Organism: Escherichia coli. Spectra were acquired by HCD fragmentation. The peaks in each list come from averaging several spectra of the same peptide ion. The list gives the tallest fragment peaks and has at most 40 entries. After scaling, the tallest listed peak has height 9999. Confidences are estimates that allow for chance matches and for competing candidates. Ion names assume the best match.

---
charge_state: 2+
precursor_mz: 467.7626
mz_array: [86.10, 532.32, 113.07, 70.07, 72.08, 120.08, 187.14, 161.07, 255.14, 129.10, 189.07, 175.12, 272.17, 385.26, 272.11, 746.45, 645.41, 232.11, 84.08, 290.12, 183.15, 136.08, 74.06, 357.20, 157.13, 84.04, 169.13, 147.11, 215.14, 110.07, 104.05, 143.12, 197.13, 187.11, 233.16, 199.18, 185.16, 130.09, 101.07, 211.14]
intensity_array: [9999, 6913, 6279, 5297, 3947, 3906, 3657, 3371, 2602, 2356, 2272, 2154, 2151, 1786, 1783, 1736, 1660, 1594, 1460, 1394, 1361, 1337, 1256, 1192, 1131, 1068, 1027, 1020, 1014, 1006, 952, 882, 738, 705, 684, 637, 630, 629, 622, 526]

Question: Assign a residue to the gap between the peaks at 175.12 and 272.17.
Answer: Gap 97.05: proline (P), residue mass 97.05.

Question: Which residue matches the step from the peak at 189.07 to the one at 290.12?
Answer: Peak-to-peak difference 101.05; matches threonine (T), residue mass 101.05.

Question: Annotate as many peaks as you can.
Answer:
y1 +R	175.12
y2 +P	272.17
y3 +L	385.26
y4 +F	532.32
y5 +L	645.41
y6 +T	746.45
b2 +GM	189.07
b3 +T	290.12
y2-17	255.14
b3-18	272.11
a2	161.07
internal-LP-28	183.15
internal-TL-28	187.14
internal-TL-18	197.13
internal-LP	211.14
internal-TL	215.14
immonium P	70.07
immonium T	74.06
immonium L/I	86.10
immonium M	104.05
immonium F	120.08

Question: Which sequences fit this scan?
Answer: GMTLFLPR [secure]

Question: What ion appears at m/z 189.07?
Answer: m/z 189.07, ion b2, the first 2 residues (GM), charge 1+.

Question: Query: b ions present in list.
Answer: b2 and b3.

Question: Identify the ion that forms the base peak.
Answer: The m/z 86.10 peak is immonium L/I, meaning the immonium ion of leucine or isoleucine.

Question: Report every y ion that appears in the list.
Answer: y1, y2, y3, y4, y5 and y6.